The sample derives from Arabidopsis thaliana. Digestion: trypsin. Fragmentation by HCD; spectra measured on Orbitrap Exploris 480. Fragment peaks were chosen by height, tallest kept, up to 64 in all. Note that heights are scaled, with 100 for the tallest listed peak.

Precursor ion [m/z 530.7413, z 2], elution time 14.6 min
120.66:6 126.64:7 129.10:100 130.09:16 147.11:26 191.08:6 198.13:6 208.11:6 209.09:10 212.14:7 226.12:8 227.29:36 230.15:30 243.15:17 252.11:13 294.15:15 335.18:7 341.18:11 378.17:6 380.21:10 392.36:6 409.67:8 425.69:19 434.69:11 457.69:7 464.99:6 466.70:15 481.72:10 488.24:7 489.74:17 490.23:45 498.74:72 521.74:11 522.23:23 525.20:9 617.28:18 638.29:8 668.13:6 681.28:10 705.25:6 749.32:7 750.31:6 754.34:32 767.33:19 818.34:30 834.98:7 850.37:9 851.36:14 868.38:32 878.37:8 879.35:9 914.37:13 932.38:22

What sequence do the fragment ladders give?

Since the precursor at m/z 530.7413 has charge 2+, its neutral mass is 1059.468 Da.

y ions in order from the C-terminus, measured from water plus a proton (19.018):
y1 147.11: +128.09 = K
y2 294.15: +147.04 = M(+15.99)
y(n) 681.28: +387.13 = residues left unassigned
y(n) 818.34: +137.06 = H
y(n) 932.38: +114.04 = N
Taking the last y ion from MH+ leaves 128.10 = K

b ladder, starting at 1.007 for a proton, read from the N-terminus:
b2 243.15: +242.14 = a gap that fits E + L/I, or K + N (order open)
b3 380.21: +137.06 = H
b5 638.29: +258.08 = a mass that would fit E + E
b6 767.33: +129.04 = E
b7 914.37: +147.04 = M(+15.99)
MH+ - H2O - last b ion: 128.09 = K

These steps get as far as KNH<258.08>EM(+15.99)K, leaving the gaps open.

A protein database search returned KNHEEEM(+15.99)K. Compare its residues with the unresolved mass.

EE weighs 258.085, for the gap of 258.08.
Calculated mass 1059.466 Da; observed 1059.468 Da.

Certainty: 0.99
Peak annotations: y_1 (147.11), y_2 (294.15), y_5 (681.28), y_6 (818.34), y_6^2 (409.67), y_7 (932.38), y_7^2 (466.70), b_2 (243.15), b_3 (380.21), b_5 (638.29), b_6 (767.33), b_7 (914.37), b_7^2 (457.69), y_1-18 (129.10), y_1-17 (130.09), y_2-64 (230.15), y_4-64 (488.24), y_5-64 (617.28), y_6-64 (754.34), y_7-64 (868.38), y_7-64^2 (434.69), b_2-17 (226.12), b_6-18 (749.32), b_6-17 (750.31), b_7-64 (850.37), prec-64^2 (498.74), prec-18^2 (521.74), prec-17^2 (522.23), int. HEEE (525.20)